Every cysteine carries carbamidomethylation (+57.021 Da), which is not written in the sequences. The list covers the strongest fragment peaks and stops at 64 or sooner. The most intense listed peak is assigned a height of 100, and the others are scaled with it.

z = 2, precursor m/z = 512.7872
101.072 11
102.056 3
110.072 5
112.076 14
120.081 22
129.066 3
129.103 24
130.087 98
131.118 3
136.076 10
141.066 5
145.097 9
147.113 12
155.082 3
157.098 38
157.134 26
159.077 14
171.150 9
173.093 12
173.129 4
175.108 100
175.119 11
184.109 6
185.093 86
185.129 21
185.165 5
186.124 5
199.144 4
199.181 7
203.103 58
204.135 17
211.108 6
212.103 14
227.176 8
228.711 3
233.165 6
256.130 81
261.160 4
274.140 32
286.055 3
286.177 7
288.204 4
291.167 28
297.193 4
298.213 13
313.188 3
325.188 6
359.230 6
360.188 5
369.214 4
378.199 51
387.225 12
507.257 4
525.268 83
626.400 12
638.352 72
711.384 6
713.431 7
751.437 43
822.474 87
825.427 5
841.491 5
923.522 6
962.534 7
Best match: TTALIFSSGK
Assignment confidence: very strong, 99%
Other possibilities: n/a
Mods: none
Calculated monoisotopic mass: 1023.5601 Da
Intensity explained: 82%
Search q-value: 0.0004
Observed mass: 1023.560 Da
Residues whose order the peaks leave open: none
Annotation: 147.113: y(1), 204.135: y(2), 291.167: y(3), 378.199: y(4), 525.268: y(5), 638.352: y(6), 751.437: y(7), 822.474: y(8), 923.522: y(9), 203.103: b(2), 274.140: b(3), 387.225: b(4), 129.103: y(1)-18, 130.087: y(1)-17, 186.124: y(2)-18, 360.188: y(4)-18, 507.257: y(5)-18, 185.093: b(2)-18, 256.130: b(3)-18, 369.214: b(4)-18, 175.108: a(2), 359.230: a(4), 145.097: int. TA-28, 155.082: int. TA-18, 157.134: int. AL-28, 173.093: int. TA, 185.129: int. AL, 199.181: int. LI-28, 227.176: int. LI, 233.165: int. IF-28, 261.160: int. IF, 286.177: int. TAL, 298.213: int. ALI, 120.081: F immonium

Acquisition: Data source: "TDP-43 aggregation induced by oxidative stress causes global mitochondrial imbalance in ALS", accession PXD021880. Source species: Mus musculus. The digest was prepared with trypsin. The measurements were made on Q Exactive HF. Note that fragments of known charge are reported as if singly charged.